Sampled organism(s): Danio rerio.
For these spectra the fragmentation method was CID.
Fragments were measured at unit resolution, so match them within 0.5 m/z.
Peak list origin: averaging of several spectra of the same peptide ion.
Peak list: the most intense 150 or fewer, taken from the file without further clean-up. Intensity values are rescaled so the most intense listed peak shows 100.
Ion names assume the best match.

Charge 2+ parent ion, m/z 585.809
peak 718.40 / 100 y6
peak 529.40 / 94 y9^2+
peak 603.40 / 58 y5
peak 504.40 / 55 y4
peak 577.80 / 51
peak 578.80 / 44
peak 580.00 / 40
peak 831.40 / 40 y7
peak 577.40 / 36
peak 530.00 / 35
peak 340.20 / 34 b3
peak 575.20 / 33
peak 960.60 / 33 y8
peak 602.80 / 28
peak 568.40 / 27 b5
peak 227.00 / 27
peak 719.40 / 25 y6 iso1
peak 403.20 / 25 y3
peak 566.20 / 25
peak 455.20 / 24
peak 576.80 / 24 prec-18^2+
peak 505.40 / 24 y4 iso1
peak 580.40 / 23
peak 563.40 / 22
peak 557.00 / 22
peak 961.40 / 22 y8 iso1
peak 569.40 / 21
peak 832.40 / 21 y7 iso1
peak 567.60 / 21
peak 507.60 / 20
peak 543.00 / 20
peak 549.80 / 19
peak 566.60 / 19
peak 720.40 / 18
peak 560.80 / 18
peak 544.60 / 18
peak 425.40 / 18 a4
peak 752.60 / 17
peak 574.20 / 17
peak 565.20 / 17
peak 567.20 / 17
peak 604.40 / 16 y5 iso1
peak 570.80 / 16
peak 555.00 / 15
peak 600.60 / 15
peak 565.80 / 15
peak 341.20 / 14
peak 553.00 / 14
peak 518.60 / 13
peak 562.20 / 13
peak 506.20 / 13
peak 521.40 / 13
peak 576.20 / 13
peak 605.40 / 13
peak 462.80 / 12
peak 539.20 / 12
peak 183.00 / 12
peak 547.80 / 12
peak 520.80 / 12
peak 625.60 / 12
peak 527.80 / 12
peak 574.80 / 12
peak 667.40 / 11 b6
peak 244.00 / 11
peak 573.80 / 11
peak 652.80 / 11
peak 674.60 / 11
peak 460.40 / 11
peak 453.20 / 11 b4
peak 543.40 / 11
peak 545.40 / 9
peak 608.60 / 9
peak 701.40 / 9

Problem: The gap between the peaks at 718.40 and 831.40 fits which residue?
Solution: The spacing of 113.00 matches leucine or isoleucine (L/I), whose residue mass is 113.08.

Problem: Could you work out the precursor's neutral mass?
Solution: 1169.603 Da, calculated as (m/z − 1.00728) × 2.

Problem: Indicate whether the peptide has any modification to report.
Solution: None.

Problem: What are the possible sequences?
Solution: LPELDVTNNR - confident, 99%

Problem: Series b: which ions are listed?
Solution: b3, b4, b5 and b6.